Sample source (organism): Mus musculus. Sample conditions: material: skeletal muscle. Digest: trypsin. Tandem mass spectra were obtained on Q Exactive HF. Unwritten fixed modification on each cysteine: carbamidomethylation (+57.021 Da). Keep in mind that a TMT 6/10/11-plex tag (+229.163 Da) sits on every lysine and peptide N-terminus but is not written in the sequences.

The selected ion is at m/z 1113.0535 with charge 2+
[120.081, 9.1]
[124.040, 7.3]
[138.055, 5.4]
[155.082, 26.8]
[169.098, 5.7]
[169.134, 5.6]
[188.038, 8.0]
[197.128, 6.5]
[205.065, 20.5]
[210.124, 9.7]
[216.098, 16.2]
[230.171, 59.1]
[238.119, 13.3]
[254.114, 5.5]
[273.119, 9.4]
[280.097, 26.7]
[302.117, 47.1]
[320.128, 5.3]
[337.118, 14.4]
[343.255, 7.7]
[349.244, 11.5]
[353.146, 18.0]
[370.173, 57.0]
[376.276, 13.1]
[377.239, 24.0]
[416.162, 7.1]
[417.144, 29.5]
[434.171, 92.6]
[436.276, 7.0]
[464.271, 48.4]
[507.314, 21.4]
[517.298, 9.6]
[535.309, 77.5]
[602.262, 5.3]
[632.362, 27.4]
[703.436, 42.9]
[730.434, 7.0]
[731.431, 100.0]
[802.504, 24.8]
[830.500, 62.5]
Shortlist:
1) FSAPVVPSSFNFGGPAPGM(ox)N - 99%
Theoretical neutral mass: 2224.0826 Da | Error: +4.4 ppm | Intensity explained: 90% | Bond coverage: 10 of 19 | Protein: Importin-7 (Ipo7, Q9EPL8) | Residues: 1019-1038 | Species: Mus musculus | Measured neutral mass: 2224.092 Da
Assignments: y2 = 280.10 | y3 = 337.12 | y4 = 434.17 | y6 = 602.26 | b1 = 377.24 | b2 = 464.27 | b3 = 535.31 | b4 = 632.36 | b5 = 731.43 | b6 = 830.50 | y2-CH4SO = 216.10 | y3-CH4SO = 273.12 | y4-CH4SO = 370.17 | y4-H2O = 416.16 | y4-NH3 = 417.14 | b3-H2O = 517.30 | a1 = 349.24 | a2 = 436.28 | a3 = 507.31 | a5 = 703.44 | a6 = 802.50 | internal GP = 155.08 | internal AP = 169.10 | internal PV-CO = 169.13 | internal PV = 197.13 | internal GM(ox) = 205.07 | internal PGM(ox) = 302.12 | imm. F = 120.08 | tag ion = 230.17